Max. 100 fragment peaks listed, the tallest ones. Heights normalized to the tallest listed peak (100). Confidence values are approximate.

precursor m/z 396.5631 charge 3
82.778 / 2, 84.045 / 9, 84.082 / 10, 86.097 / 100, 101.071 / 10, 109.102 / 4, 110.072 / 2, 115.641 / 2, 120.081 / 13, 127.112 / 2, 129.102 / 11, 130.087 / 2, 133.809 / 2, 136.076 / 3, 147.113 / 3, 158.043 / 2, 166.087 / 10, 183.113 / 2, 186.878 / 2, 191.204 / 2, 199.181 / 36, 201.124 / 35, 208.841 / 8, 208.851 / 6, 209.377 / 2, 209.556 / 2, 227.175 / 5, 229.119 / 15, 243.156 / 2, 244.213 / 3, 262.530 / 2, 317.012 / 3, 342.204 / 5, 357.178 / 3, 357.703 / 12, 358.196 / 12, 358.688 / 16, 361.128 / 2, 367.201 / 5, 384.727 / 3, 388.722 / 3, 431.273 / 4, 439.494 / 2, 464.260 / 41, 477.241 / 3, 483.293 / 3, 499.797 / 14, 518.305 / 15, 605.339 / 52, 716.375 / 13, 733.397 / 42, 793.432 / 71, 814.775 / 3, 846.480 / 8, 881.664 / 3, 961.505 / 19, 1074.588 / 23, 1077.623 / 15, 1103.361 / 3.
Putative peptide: LLDIQSSGRAK (99%)
PTMs: none; Chemical formula: C50H90N16O17; Monoisotopic mass: 1186.6670 Da; Precursor mass error: +0.4 ppm; Backbone bonds with an ion: 8 of 10
Identified fragments:
86.097 → imm(L/I)
605.339 → y6
733.397 → y7
199.181 → a2
201.124 → y2-NH3
1074.588 → y10
961.505 → y9
358.688 → y7-NH3^2
229.119 → internal LD
518.305 → y5
716.375 → y7-NH3
358.196 → y7-H2O^2
129.102 → y1-H2O
101.071 → imm(Q)
84.082 → imm(K-NH3)
84.045 → imm(Q-NH3)
846.480 → y8
342.204 → b3
367.201 → y7^2
227.175 → b2
431.273 → y4
147.113 → y1
357.178 → internal DIQ
130.087 → y1-NH3

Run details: Sample organism: Homo sapiens. Sample details: material: ovarian tumor tissue; clinical group: high-grade serous ovarian carcinoma; extract: MHC class I immunoprecipitated peptides (W6/32). These are peptides measured without any protease digest. The experiment used Q Exactive HF as its mass spectrometer.